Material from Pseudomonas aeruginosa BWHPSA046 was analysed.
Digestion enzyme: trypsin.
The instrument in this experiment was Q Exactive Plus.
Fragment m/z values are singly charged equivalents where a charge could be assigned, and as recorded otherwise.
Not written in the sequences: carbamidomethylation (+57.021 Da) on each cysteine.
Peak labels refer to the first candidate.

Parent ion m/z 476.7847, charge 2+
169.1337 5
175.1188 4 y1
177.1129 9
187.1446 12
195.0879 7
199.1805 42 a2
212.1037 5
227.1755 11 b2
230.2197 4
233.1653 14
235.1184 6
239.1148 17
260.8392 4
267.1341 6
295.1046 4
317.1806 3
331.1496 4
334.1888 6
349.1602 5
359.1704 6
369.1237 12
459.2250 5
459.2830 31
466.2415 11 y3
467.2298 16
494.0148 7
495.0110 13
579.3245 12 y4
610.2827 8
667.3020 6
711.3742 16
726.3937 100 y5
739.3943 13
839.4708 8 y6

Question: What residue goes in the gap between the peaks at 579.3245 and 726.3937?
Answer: Taking the difference yields 147.0692, in agreement with phenylalanine (F), residue mass 147.0684.

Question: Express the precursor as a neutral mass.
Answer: 951.555 Da, found by subtracting 1.00728 from the m/z and multiplying the difference by 2.

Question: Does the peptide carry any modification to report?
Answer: No, none.

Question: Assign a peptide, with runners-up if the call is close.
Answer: LLFIYQR (confidence 99%)

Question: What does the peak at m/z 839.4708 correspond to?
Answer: Ion: y6. m/z: 839.4708. Corresponds to the last 6 residues (LFIYQR), charge 1+.

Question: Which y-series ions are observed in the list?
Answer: y1, y3, y4, y5 and y6.